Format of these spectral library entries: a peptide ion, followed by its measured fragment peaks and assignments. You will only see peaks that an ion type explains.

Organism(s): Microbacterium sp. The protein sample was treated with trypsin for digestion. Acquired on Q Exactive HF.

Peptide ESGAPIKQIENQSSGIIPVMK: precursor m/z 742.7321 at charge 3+
(169.133 49) "int PV-CO";
(197.129 165) "int PV";
(217.082 47) "b2+";
(256.093 132) "b3-H2O+";
(260.144 39) "y2-H2O+";
(274.103 128) "b3+";
(278.153 286) "y2+";
(317.145 68) "a4+";
(327.130 150) "b4-H2O+";
(339.239 45) "int PIK";
(345.140 48) "b4+";
(467.299 43) "int PIKQ";
(474.275 999) "y4+";
(587.359 166) "y5+";
(709.424 76) "int PIKQIE";
(757.466 123) "y7+";
(793.425 51) "b8-H2O+";
(844.498 207) "y8+";
(931.527 265) "y9+";
(1053.555 48) "b10+"
Posterior probability: 99%

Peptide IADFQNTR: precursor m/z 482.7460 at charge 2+
(84.044 30) "imm(Q-NH3)";
(86.097 999) "imm(L/I)";
(101.071 30) "imm(Q)";
(120.080 39) "imm(F)";
(157.133 381) "a2+";
(175.118 80) "y1+";
(185.128 216) "b2+";
(300.154 29) "b3+";
(373.181 31) "y3-NH3+";
(390.208 94) "y3+";
(518.266 101) "y4+";
(665.337 257) "y5+";
(780.362 384) "y6+";
(851.402 228) "y7+"
Posterior probability: 99%

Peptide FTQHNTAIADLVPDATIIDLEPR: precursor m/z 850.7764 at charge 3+
(175.119 45) "y1+";
(185.092 23) "int PD-CO";
(185.129 17) "int AI";
(213.087 120) "int PD";
(213.159 12) "int LV";
(215.139 13) "int TI";
(243.132 21) "int LE";
(255.145 20) "y2-NH3+";
(272.172 331) "y2+";
(284.123 115) "int PDA";
(300.157 97) "int IAD";
(384.193 12) "y3-NH3+";
(385.173 80) "int PDAT";
(401.213 42) "y3+";
(457.227 20) "b8++";
(470.257 18) "y8-NH3++";
(514.302 160) "y4+";
(550.261 90) "b10++";
(620.332 37) "y11++";
(628.285 42) "b5+";
(629.322 106) "y5+";
(729.333 49) "b6+";
(742.411 185) "y6+";
(782.362 41) "b7-H2O+";
(783.347 15) "b7-NH3+";
(800.370 183) "b7+";
(855.487 100) "y7+";
(913.452 120) "b8+";
(956.542 95) "y8+";
(984.493 51) "b9+";
(1027.582 157) "y9+";
(1099.516 354) "b10+";
(1142.603 60) "y10+";
(1212.602 138) "b11+";
(1221.641 37) "y11-H2O+";
(1239.658 999) "y11+";
(1311.671 133) "b12+";
(1338.720 23) "y12+"
Posterior probability: 99%